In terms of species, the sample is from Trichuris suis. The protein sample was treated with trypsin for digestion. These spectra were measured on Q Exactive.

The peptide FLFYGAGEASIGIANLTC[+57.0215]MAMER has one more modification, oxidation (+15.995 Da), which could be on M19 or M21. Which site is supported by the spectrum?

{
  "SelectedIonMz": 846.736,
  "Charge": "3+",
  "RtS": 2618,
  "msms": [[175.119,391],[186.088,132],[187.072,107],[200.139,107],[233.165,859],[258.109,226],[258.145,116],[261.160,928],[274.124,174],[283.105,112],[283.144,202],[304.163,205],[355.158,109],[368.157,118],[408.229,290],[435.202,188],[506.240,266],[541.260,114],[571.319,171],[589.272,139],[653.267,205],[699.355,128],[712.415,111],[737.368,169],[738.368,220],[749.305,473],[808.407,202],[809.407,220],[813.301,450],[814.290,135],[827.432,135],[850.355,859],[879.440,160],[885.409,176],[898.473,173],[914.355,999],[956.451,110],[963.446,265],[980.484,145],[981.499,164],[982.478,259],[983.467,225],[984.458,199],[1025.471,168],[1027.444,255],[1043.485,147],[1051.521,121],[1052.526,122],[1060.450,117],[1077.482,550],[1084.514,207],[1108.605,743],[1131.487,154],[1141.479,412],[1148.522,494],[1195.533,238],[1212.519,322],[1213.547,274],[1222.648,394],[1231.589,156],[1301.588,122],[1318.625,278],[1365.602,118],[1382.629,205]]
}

Judged by y3+ at 435.202 and y4+ at 506.240, the fit is to M19 and not to M21. Assigned site M19: FLFYGAGEASIGIANLTC[+57.0215]M[+15.9949]AMER.

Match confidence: 99%
Interpreted peaks:
175.119: y1+
186.088: int AN
187.072: int GE
233.165: a2+
258.109: int AGE
258.145: int SIG
261.160: b2+
304.163: y2+
408.229: b3+
435.202: y3+
506.240: y4+
653.267: y5+
699.355: b6+
738.368: b7-H2O+
749.305: y6-CH4SO+
813.301: y6+
850.355: y7-CH4SO+
885.409: b8+
914.355: y7+
956.451: b9+
963.446: y8-CH4SO+
984.458: y19++
1025.471: b10-H2O+
1027.444: y8+
1043.485: b10+
1077.482: y9-CH4SO+
1141.479: y9+
1148.522: y10-CH4SO+
1212.519: y10+
1318.625: y12-CH4SO+
1365.602: y12-NH3+
1382.629: y12+
Probably co-isolated: LC[+57.0215]FVALDFEQEMATAASSSSLEK [z=3] - b2+ 274.124, y7+ 737.368, y8+ 808.407, y9+ 879.440, y10+ 980.484, y11+ 1051.521